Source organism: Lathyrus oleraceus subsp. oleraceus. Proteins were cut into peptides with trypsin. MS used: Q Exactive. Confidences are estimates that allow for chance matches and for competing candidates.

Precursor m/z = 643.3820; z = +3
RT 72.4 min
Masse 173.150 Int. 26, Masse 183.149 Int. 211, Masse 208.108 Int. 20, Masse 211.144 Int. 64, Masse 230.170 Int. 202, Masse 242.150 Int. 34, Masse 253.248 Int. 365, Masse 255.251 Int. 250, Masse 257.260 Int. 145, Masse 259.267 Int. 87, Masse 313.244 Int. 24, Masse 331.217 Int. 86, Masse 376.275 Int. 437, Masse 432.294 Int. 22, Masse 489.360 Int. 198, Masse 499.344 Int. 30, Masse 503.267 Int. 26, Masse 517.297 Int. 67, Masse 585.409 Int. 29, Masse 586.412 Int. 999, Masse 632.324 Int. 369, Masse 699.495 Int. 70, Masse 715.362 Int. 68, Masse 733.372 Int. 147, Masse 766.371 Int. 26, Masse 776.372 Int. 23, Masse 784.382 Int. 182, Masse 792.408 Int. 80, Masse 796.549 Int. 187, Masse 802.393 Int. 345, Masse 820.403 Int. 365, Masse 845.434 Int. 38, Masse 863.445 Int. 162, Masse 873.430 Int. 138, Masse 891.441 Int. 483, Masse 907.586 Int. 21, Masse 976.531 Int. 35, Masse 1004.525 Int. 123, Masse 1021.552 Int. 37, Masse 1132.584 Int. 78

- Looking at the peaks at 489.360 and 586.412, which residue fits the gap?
  With a residue mass of 97.053, proline (P) matches the gap of 97.052.

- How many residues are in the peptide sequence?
  13 amino acid residues.

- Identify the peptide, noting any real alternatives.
  (tmt)-TWDTSALQPLPLK(tmt)
Match confidence: 0.99

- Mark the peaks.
  183.149 internal-PL-28, 211.144 internal-PL, 230.170 cleaved tag, 242.150 internal-LQ, 331.217 b1, 376.275 y1, 489.360 y2, 517.297 b2, 586.412 y3, 632.324 b3, 699.495 y4, 715.362 b4-18, 733.372 b4, 792.408 a5, 796.549 y5, 802.393 b5-18, 820.403 b5, 863.445 a6, 873.430 b6-18, 891.441 b6, 907.586 y6-17, 976.531 a7, 1004.525 b7, 1132.584 b8

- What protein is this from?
  CBM20 domain-containing protein (KIW84_066600, A0A9D4WIK2, Pisum sativum), residues 230 to 242.

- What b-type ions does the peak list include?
  b1, b2, b3, b4, b5, b6, b7 and b8.

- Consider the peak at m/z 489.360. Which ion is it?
  That's y2 at m/z 489.360, in other words the last 2 residues (LK), charge 1+.